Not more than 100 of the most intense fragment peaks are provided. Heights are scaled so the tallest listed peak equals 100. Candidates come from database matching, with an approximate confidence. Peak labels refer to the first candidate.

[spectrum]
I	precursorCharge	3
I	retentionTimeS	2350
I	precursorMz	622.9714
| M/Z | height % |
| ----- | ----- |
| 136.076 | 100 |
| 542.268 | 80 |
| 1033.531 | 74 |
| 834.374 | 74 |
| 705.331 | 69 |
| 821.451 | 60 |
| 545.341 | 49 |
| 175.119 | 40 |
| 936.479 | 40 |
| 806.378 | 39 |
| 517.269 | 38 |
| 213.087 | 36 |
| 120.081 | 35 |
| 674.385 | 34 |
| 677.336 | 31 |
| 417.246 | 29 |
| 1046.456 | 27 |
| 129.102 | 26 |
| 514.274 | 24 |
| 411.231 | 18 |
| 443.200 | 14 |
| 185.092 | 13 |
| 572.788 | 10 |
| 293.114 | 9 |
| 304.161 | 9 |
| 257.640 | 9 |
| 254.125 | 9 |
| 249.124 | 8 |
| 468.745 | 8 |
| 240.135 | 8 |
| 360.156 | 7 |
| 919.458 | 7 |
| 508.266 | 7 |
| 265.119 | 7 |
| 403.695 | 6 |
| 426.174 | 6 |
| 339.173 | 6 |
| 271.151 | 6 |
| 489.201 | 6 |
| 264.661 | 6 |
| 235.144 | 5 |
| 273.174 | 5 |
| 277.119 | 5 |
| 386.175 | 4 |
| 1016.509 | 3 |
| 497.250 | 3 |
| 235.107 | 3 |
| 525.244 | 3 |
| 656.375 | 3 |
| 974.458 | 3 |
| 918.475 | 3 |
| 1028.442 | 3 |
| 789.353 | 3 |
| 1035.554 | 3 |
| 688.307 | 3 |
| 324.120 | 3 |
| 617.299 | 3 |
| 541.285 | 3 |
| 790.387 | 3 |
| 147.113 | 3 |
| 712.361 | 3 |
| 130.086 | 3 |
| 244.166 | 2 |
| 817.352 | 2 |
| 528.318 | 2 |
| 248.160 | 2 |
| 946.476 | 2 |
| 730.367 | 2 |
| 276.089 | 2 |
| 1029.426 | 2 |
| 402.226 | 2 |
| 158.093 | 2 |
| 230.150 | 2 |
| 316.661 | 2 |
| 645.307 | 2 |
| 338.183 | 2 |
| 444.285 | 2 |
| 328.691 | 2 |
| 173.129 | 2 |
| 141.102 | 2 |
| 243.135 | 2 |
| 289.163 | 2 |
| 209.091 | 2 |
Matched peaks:
175.119	y1
304.161	y2
417.246	y3
545.341	y4
273.174	y4^2+
674.385	y5
821.451	y6
411.231	y6^2+
936.479	y7
468.745	y7^2+
1033.531	y8
517.269	y8^2+
271.151	b2
386.175	b3
443.200	b4
542.268	b5
705.331	b6
834.374	b7
1046.456	b9
158.093	y1-NH3
528.318	y4-NH3
264.661	y4-NH3^2+
656.375	y5-H2O
328.691	y5-H2O^2+
402.226	y6-H2O^2+
918.475	y7-H2O
919.458	y7-NH3
1016.509	y8-NH3
508.266	y8-H2O^2+
572.788	y9-H2O^2+
254.125	b2-NH3
426.174	b4-NH3
525.244	b5-NH3
688.307	b6-NH3
817.352	b7-NH3
1028.442	b9-H2O
1029.426	b9-NH3
514.274	a5
677.336	a6
806.378	a7
617.299	parent-NH3^3+
185.092	int PD-CO
213.087	int PD
243.135	int LE
249.124	int FE-CO
265.119	int YE-CO
277.119	int FE
293.114	int YE
360.156	int PDF
489.201	int EPDF
120.081	Imm-F
136.076	Imm-Y
Likeliest peptide: NRDGVYEPDFEKLER (confident)
PTMs: none; Molecular formula: C81H123N23O28; Calculated monoisotopic mass: 1865.8908 Da; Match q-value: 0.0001; Measured neutral mass: 1865.892 Da

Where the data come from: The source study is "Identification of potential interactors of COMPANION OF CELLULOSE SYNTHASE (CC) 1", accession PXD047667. The sample analysed here came from Arabidopsis thaliana. Experimental condition: material: seedlings; time: 10 days growth; medium: liquid half-strength Murashige and Skoog with 1% sucrose; extract: microsomal fraction, anti-GFP immunoprecipitation. The digest was prepared with trypsin. Acquisition: HCD on Q Exactive HF.